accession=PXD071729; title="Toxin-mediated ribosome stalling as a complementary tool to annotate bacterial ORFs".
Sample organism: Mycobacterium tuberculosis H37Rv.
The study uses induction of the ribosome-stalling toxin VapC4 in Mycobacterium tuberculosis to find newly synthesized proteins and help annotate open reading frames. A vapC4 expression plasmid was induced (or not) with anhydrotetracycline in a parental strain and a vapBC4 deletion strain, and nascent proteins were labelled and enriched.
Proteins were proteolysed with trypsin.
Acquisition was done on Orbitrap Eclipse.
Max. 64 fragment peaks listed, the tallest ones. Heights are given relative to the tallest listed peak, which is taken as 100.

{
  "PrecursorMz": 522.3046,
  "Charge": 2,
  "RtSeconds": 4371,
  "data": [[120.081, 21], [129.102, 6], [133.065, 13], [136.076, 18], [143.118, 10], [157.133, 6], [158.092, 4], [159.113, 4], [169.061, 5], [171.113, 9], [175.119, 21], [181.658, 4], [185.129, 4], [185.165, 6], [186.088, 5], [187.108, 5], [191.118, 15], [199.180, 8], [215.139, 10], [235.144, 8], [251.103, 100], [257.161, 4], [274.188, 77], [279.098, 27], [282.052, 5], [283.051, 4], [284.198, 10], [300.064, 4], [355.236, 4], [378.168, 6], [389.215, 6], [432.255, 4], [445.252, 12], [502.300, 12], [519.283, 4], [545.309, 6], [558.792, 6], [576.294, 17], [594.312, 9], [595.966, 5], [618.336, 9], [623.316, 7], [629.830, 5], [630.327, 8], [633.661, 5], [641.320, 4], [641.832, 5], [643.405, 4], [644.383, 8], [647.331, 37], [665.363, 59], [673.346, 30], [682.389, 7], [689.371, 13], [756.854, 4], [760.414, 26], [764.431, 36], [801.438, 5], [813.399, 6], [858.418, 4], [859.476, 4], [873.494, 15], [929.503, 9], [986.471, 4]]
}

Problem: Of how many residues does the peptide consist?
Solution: Length: 11 residues.

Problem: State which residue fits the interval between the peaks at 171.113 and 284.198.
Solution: Spacing 113.085 -> leucine or isoleucine (L/I), residue mass 113.084.

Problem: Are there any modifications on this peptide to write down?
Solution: No, nothing to report.

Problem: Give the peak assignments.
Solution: y(7) at 647.331 | y(8) at 760.414 | y(1) at 175.119 | y(6) at 576.294 | y(9) at 873.494 | y(5) at 445.252 | b(3) at 284.198 | a(2) at 143.118 | b(2) at 171.113 | y(1)-NH3 at 158.092

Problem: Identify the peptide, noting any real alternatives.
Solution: AVILAMGAAAR, probability 99%
Another precursor seems to contribute: DYVYIDVR, charge 2, m/z 521.76; its peaks: y(2) at 274.188 | b(2) at 279.098 | b(3) at 378.168 | y(3) at 389.215 | y(4) at 502.300 | y(5) at 665.363 | y(6) at 764.431